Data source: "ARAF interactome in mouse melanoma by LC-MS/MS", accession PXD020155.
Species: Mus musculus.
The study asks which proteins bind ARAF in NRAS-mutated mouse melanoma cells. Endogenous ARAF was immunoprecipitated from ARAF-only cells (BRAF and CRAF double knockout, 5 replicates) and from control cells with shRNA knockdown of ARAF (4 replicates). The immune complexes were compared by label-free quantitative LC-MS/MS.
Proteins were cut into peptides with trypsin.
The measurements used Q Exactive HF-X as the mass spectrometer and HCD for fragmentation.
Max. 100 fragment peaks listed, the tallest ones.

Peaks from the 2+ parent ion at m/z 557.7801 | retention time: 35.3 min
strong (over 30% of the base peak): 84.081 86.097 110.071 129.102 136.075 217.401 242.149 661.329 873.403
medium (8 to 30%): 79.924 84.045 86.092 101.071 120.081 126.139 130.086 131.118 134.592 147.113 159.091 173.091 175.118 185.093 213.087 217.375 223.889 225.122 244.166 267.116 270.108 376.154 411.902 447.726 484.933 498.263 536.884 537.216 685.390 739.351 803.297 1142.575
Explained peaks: y1 175.118, y4 498.263, y5 661.329, y7 873.403, b2 242.149, b2-NH3 225.122, Imm-E-H2O 84.045, Imm-L/I 86.097, Imm-Q 101.071, Imm-Y 136.075
Possible peptides:
  IQPDYPPER (confidence 98%)
PTMs: none
Precursor error: +0.2 ppm
Intensity explained: 37%
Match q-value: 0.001
From protein: Histone deacetylase complex subunit SAP130 (Sap130, Q8BIH0)
Position in protein: 419-427
Species: Mus musculus
Order taken from the database: I1-Q2, P3-D4, P6-E8